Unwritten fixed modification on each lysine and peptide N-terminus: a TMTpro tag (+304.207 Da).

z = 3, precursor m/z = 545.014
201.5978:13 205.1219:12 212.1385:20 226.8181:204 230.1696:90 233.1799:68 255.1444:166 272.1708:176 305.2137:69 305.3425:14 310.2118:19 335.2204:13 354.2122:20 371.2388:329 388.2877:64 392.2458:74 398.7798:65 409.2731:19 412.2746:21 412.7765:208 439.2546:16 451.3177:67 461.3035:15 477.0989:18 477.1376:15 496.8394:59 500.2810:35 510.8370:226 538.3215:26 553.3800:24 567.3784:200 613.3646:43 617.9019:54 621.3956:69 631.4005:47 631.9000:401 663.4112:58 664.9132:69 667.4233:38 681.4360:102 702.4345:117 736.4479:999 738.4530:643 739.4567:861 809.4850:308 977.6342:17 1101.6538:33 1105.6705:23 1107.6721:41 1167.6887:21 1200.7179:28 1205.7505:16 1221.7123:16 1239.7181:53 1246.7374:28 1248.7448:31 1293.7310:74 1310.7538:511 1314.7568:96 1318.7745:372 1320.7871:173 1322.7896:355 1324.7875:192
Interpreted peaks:
255.14  y2-NH3
272.17  y2
305.21  whole tag
310.21  internal PVI
354.21  y3-NH3
371.24  y3
392.25  b1
412.78  b2++
439.25  internal PVIE
461.30  b3++
500.28  y4
510.84  b4++
538.32  internal PVIEV
567.38  b5++
613.36  y5
621.40  y8++
631.90  b6++
681.44  b7++
809.49  y7
Peptide: SKPVIEVPR
Confidence in the match: 99%
Alternative assignments: n/a
Mods: only the fixed ones
Chemical formula: C62[13C]14H131N15[15N]4O19
Monoisotopic mass: 1632.0220 Da
Cleavages seen: 7 of 8
Protein: CDP-diacylglycerol pyrophosphatase (cdh, Q6MQF2)
Taxon: Bdellovibrio bacteriovorus
Order not fixed by the main ion series: P8-R9

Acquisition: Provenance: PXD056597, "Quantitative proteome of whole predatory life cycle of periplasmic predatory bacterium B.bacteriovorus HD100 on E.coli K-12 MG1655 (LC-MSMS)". Origin (species): Bdellovibrio bacteriovorus HD100. Recorded for this sample: strain: HD100 and K-12 MG1655; material: cell pellet; genotype: wild type; medium: Ca/HEPES buffer. Cleavage enzyme: trypsin. Source instrument: Orbitrap Fusion Lumos.